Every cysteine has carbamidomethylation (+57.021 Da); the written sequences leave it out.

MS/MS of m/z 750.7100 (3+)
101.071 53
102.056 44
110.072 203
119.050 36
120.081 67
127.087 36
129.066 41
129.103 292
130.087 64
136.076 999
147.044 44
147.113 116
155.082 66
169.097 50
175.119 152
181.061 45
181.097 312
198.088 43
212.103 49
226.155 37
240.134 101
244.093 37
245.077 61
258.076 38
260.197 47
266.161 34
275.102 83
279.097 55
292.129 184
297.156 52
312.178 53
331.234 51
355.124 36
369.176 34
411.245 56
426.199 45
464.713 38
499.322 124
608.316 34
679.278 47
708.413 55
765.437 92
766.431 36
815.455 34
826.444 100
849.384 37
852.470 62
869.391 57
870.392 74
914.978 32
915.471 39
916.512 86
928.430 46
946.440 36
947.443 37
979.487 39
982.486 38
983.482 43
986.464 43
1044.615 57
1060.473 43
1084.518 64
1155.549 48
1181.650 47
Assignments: 101.071 -> immonium Q, 102.056 -> immonium E, 110.072 -> immonium H, 120.081 -> immonium F, 129.066 -> internal GA, 129.103 -> y1-H2O, 130.087 -> y1-NH3, 136.076 -> immonium Y, 147.113 -> y1, 169.097 -> internal AP, 240.134 -> internal APA, 244.093 -> internal EGG, 260.197 -> y2, 266.161 -> internal HK, 275.102 -> b2-NH3, 292.129 -> b2, 297.156 -> internal GAPA, 331.234 -> y3, 499.322 -> y5, 815.455 -> y9, 914.978 -> y19 2+, 916.512 -> y10, 979.487 -> y20 2+, 986.464 -> b20-H2O 2+, 1044.615 -> y11, 1181.650 -> y12
Assignment: YQEGGVESAFHKTSTGAPAAIK via the M+1 peak (prob. 90%)
Calculated mass: 2248.1124 Da
Explained intensity: 57%
Cleavages seen: 10 of 21
Organism: Homo sapiens
Neutral mass: 2249.108 Da (M+1 peak)
Residues the ladder does not order: Y1-Q2, G4-F10, S14-A17, P18-A19

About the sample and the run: Sampled organism(s): Homo sapiens. Recorded for this sample: material: peripheral blood mononuclear cells; treatment: untreated control; extract: cytoplasmic proteins; method: LC-MS/MS, Q Exactive. The sample was digested using trypsin. Fragmentation used: HCD.